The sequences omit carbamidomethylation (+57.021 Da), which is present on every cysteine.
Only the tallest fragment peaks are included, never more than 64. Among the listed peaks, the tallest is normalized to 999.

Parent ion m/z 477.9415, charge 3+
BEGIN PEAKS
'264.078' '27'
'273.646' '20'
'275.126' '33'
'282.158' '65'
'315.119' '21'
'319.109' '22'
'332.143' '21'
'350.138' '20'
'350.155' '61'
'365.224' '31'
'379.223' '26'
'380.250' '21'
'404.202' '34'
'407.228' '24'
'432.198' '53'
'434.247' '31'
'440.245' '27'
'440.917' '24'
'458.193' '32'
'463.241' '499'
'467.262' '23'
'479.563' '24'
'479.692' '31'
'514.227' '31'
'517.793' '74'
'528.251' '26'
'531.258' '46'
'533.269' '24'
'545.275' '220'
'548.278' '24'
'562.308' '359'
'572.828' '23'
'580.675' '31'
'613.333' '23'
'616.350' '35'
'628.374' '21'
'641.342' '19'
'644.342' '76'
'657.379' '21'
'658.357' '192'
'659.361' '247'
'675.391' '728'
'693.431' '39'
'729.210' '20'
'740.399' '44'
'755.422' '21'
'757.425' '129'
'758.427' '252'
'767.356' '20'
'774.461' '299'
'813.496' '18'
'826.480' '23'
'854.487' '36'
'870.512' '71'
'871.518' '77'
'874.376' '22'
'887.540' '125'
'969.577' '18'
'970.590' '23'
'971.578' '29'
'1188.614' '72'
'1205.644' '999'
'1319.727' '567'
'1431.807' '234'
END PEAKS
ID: LLGNM[+15.9949]IVIVLGHH [almost certain, 99%]
Modifications: oxidation on M5
Monoisotopic mass: 1430.8068 Da
Bonds covered: 9 of 12
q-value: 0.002
Measured neutral mass: 1430.803 Da
Cleavage: one end was not made by the enzyme
Residues the ladder does not order: G3-N4, G11-H13
Assigned peaks:
1205.644,y11+
675.391,y6+
463.241,y4+
562.308,y5+
774.461,y7+
1431.807,parent+
545.275,b5+
658.357,b6+
757.425,b7+
887.540,y8+
871.518,b8+ isotope
517.793,y9++
1188.614,y11-NH3+
870.512,b8+
350.155,y3+
740.399,b7-NH3+
693.431,b7-CH4SO+
275.126,y2-H2O+
440.245,y12+++
528.251,b5-NH3+
319.109,internal GNM[+15.9949]
332.143,y3-H2O+
969.577,b9+

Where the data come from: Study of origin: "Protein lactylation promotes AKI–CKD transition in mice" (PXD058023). Sample origin: Mus musculus. Experimental condition: material: kidney. Proteolysis: trypsin. Acquisition instrument: timsTOF Pro. Processing: isotope clusters collapsed and converted to charge 1; other peaks left as measured.